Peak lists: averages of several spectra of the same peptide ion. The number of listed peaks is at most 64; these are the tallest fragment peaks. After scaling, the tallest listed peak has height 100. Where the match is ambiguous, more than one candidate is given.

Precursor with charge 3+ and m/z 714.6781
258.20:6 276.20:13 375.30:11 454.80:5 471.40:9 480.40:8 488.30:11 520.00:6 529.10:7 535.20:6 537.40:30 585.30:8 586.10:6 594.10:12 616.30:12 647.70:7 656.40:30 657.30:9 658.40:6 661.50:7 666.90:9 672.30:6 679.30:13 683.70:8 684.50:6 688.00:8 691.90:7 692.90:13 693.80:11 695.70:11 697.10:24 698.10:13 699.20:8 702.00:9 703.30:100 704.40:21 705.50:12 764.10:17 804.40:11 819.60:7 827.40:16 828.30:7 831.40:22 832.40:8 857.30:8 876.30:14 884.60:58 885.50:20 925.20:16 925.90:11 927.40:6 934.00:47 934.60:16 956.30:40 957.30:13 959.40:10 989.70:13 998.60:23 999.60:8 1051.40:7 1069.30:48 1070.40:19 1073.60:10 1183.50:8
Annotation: 276.20 y2 +EK, 375.30 y3 +V, 488.30 y4 +L, 616.30 y5 +Q, 703.30 y6 +S, 831.40 y7 +Q, 480.40 y8^2 +Q, 1073.60 y9 +N, 537.40 y9^2, 594.10 y10^2 +I, 827.40 b7, 956.30 b8 +E, 1069.30 b9 +I, 535.20 b9^2, 1183.50 b10 +N, 656.40 b11^2 +Q, 764.10 b13^2 +QS, 884.60 b15^2 +QL, 934.00 b16^2 +V, 998.60 b17^2 +E, 258.20 y2-H2O, 1051.40 b9-H2O, 959.40 y8 or y16^2, 704.40 y6 M+1, 828.30 b7 M+1, 832.40 y7 M+1, 957.30 b8 M+1, 1070.40 b9 M+1
Peptide candidates:
1. Q[Gln->pyro-Glu]LDDKDEEINQQSQLVEK (confident, 99%)
PTMs: cyclisation to pyroglutamate on Q1
Calculated mass: 2141.0124 Da
Backbone bonds with an ion: 11 of 17
Residues whose order the peaks leave open: Q1-E7

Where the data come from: Source species: Rattus norvegicus. Fragmentation was carried out by CID. Low-resolution MS/MS; allow 0.5 m/z on fragment masses.